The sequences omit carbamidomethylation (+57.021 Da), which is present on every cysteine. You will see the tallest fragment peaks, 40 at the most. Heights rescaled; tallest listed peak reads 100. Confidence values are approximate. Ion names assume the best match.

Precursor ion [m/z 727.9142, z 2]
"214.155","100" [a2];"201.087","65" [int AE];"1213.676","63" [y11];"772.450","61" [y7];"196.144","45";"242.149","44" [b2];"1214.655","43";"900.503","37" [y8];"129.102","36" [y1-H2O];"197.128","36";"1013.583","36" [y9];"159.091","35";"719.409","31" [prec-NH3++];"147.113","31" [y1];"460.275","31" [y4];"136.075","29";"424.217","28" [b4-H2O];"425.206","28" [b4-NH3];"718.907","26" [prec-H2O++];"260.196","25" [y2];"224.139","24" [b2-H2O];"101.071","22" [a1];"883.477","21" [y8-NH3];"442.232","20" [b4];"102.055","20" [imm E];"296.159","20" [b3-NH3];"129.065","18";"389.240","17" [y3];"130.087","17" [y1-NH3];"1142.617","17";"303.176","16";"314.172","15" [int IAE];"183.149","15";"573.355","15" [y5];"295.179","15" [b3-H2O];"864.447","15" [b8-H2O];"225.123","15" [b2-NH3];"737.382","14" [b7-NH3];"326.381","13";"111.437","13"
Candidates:
#1 QIAELQAQIAELK (99%)
PTMs: none
Mass error: -0.1 ppm
Intensity explained: 76%
Backbone bonds with an ion: 9 of 12
Protein match: Myosin-9 (MYH9, P35579)
Taxon: Homo sapiens
Neutral mass: 1453.814 Da
Cleavage: one end was not made by the enzyme
Stretches of unproven order: Q1-I2, A3-E4, A7-Q8

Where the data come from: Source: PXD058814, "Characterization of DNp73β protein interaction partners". The sample originates from Homo sapiens. Conditions of this sample: strain: Saos-2; material: cells; genotype: adenoviral overexpression of DNp73beta; extract: co-immunoprecipitate. The enzyme used for digestion was trypsin. These are HCD spectra acquired on Q Exactive HF.